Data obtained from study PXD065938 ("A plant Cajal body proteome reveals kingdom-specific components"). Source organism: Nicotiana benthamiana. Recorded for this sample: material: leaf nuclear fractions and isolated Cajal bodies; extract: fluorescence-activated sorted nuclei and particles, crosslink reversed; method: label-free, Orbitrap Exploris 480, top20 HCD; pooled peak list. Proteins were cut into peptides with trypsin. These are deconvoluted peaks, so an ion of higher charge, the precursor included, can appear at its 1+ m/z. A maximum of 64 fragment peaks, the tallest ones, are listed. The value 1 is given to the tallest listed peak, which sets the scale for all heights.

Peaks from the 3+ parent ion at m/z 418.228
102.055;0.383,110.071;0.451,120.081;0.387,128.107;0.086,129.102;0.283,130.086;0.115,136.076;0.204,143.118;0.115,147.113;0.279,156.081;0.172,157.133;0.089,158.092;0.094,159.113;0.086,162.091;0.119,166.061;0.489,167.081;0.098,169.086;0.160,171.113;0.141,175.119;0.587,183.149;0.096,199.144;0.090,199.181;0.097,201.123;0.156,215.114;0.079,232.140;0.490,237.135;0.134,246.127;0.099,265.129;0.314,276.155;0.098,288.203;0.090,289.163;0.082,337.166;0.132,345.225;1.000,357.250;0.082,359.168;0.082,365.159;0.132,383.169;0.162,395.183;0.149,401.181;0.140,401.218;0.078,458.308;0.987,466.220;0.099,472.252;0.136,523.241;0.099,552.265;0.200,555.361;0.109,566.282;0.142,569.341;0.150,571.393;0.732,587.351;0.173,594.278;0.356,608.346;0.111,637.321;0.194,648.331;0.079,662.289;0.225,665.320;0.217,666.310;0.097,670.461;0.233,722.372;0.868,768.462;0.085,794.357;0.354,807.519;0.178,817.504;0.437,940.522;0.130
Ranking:
  AWHAGAAELIGR at M+1 (90%)
Modified residues: none; Elemental formula: C56H86N18O15; Theoretical neutral mass: 1250.6520 Da; Cleavages seen: 9 of 11; Observed mass: 1251.662 Da (M+1 peak); Residues the ladder does not order: A1-H3
Interpreted peaks: 102.055 is Imm-E | 110.071 is Imm-H | 158.092 is y1-NH3 | 175.119 is y1 | 215.114 is y2-NH3 | 232.140 is y2 | 345.225 is y3 | 395.183 is b3 | 458.308 is y4 | 466.220 is b4 | 523.241 is b5 | 566.282 is a6 | 569.341 is y5-H2O | 587.351 is y5 | 594.278 is b6 | 637.321 is a7 | 665.320 is b7 | 794.357 is b8